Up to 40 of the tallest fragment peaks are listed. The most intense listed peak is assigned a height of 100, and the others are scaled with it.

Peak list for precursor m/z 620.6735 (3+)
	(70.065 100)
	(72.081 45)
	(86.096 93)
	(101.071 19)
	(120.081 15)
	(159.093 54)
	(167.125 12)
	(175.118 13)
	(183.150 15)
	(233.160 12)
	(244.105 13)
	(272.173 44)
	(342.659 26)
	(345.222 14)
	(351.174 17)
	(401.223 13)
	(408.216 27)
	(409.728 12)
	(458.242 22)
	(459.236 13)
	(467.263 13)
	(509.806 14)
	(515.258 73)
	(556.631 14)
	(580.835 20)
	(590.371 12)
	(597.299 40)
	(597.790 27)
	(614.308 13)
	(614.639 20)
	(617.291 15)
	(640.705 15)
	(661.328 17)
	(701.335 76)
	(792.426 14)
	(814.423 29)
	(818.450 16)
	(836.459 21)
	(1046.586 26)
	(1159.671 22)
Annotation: 175.118 y1; 272.173 y2; 458.242 y4; 515.258 y5; 701.335 y6; 351.174 y6(2+); 814.423 y7; 836.459 b9; 467.263 b10(2+); 1046.586 b11; 1159.671 b12; 342.659 y6-NH3(2+); 818.450 b9-H2O; 409.728 b9-H2O(2+); 70.065 imm. P; 72.081 imm. V; 86.096 imm. L/I; 159.093 imm. W
Putative peptide: ASLHALVGSPIIWGGEPR - 90%
Mods: none; Elemental formula: C85H134N24O23; Neutral mass: 1858.999 Da; Stretches of unproven order: A1-S9, G15-E16

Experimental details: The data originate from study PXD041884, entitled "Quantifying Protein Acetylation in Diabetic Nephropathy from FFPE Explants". Sample source (organism): Homo sapiens. Conditions of this sample: material: kidney explant tissue (formalin-fixed paraffin-embedded); clinical group: diabetic kidney disease. Peptides were generated by digestion with trypsin. The instrument in this experiment was 6550 iFunnel Q-TOF LC/MS; ions were fragmented by CID.